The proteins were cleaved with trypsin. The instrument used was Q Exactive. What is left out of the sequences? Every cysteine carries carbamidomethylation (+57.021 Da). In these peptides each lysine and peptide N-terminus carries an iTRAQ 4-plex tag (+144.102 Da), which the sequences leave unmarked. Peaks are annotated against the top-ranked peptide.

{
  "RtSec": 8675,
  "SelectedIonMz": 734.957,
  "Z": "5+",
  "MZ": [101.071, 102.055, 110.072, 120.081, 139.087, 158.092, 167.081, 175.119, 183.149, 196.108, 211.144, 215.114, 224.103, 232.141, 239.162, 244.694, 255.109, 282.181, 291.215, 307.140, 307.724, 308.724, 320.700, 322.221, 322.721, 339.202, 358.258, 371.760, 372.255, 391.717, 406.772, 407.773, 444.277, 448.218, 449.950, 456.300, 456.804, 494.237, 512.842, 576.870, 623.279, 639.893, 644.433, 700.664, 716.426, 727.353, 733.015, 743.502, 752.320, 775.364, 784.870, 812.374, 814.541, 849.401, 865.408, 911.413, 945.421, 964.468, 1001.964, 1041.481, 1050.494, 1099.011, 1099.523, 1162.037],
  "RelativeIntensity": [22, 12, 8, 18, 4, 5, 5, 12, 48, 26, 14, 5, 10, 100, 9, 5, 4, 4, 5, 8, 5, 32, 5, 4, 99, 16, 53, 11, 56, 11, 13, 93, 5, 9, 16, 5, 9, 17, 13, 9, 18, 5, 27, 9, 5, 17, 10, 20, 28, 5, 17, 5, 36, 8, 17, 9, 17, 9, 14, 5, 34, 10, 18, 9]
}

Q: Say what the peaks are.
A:
- y1 +R, 175.119
- y2 +G, 232.141
- y4 +FD, 494.237
- y5 +E, 623.279
- y6 +E, 752.320
- y7 +I, 865.408
- y8 +V, 964.468
- y12++, 727.353
- y13++ +D, 784.870
- b3 +KVQ, 644.433
- b3++, 322.721
- b4 +V, 743.502
- b4++, 372.255
- b5 +A, 814.541
- b5++, 407.773
- b6++ +P, 456.300
- b7++ +L, 512.842
- b8++ +Q, 576.870
- y1-NH3, 158.092
- y2-NH3, 215.114
- y16-H3PO4++, 945.421
- y17-H3PO4++, 1001.964
- y18-H3PO4++, 1050.494
- y19-H3PO4++, 1099.011
- b10-H3PO4++, 639.893
- internal PL-CO, 183.149
- internal PL, 211.144
- internal APL, 282.181
- internal PLQ, 339.202
- imm. Q, 101.071
- imm. E, 102.055
- imm. H, 110.072
- imm. F, 120.081

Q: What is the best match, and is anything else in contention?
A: KVQVAPLQGS[Phospho]PPLS[Phospho]HDDRGFEVIEEFDGR
Certainty: very strong, 99%

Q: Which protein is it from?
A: Tight junction protein 2 (Tjp2, Q9Z0U1), residues 98 to 126.

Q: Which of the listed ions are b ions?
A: b3, b4, b5, b6, b7 and b8.

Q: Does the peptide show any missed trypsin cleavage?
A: 2, located after K1 and R18.